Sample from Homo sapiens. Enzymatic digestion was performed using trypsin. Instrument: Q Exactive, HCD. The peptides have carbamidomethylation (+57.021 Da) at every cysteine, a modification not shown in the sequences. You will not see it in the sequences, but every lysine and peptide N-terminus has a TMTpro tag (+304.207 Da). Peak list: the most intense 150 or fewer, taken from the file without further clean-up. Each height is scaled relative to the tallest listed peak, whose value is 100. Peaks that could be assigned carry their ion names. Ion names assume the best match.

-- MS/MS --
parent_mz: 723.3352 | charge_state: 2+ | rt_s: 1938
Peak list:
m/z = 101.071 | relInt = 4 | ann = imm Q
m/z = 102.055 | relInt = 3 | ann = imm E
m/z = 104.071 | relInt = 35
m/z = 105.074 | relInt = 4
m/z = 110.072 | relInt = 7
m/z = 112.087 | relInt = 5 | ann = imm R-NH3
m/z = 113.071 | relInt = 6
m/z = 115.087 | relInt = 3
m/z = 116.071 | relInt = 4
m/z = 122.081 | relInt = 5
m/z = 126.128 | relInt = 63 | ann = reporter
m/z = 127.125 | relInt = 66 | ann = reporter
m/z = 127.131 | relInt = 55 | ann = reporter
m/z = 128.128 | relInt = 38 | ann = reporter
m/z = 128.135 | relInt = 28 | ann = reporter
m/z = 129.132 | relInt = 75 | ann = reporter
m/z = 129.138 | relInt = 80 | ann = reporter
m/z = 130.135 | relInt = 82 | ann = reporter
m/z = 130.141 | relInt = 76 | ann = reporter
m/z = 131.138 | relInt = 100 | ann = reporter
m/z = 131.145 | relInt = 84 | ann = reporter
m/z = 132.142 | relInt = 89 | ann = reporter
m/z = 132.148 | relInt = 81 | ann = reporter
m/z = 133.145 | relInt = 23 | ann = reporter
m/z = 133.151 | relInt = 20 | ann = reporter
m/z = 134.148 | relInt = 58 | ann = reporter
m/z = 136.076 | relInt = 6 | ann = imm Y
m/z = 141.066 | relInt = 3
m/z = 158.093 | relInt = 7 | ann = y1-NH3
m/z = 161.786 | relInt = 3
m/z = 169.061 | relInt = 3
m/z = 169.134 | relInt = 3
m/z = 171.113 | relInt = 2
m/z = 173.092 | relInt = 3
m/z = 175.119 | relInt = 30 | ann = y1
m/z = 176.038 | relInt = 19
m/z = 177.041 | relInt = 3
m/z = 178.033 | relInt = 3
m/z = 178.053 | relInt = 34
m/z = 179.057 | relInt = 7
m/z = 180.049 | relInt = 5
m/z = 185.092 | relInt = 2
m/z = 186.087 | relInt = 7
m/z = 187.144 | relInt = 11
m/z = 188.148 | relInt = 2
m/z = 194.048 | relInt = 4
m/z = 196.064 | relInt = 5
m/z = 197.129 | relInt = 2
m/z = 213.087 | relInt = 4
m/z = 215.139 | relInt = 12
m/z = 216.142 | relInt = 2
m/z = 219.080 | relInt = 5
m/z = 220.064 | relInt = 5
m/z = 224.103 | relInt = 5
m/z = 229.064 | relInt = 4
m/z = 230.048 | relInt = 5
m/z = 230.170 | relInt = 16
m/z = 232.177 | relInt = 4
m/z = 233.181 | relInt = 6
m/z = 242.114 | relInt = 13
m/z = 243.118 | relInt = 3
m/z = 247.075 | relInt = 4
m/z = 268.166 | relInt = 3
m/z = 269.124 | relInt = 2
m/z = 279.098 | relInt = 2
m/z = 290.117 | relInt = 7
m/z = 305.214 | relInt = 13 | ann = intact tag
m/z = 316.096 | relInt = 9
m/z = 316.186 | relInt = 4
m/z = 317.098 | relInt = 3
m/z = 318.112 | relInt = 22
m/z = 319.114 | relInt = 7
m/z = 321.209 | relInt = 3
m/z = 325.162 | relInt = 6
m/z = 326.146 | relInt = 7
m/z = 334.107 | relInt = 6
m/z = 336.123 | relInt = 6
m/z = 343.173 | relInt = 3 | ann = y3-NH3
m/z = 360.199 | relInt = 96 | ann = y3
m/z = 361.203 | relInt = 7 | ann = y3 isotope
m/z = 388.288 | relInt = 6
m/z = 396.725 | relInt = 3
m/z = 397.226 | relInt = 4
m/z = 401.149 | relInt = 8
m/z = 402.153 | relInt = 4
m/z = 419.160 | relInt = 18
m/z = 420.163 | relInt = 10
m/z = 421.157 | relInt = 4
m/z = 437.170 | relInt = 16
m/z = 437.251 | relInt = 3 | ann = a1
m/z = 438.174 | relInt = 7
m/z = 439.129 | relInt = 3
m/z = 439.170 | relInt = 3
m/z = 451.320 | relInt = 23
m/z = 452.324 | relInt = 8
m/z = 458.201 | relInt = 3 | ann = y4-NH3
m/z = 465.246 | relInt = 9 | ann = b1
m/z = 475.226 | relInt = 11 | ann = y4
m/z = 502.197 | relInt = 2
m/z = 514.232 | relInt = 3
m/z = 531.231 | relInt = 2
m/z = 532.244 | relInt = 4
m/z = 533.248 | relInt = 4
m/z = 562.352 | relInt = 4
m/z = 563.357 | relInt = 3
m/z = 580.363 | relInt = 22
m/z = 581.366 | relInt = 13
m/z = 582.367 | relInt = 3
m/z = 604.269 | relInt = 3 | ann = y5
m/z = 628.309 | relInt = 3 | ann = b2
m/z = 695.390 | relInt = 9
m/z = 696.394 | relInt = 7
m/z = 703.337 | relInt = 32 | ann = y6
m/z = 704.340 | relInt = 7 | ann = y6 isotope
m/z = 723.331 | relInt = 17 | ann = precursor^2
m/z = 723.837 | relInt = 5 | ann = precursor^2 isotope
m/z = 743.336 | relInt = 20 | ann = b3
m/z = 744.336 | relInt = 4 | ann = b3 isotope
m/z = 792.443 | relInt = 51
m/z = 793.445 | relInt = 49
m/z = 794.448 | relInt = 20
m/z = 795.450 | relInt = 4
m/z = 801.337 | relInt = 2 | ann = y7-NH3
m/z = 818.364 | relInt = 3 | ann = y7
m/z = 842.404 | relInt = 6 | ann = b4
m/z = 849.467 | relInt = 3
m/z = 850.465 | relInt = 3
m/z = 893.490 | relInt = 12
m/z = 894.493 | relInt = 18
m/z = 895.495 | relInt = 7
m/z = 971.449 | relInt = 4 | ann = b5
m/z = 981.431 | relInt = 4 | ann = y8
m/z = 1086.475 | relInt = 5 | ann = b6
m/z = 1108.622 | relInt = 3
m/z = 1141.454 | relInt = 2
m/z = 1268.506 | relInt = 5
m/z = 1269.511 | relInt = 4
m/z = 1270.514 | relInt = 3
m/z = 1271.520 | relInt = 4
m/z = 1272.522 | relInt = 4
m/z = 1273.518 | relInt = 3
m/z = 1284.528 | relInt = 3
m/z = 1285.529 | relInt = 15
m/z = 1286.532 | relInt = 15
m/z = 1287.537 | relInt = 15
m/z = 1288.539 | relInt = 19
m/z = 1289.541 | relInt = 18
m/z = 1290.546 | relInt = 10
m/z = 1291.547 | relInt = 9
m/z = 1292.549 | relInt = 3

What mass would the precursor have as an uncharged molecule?
Result 1444.656 Da; calc: (m/z − 1.00728) × 2.

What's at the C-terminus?
That is arginine (R).

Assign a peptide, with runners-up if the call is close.
* CYDVEDGQR | 0.99

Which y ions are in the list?
y1, y3, y4, y5, y6, y7 and y8.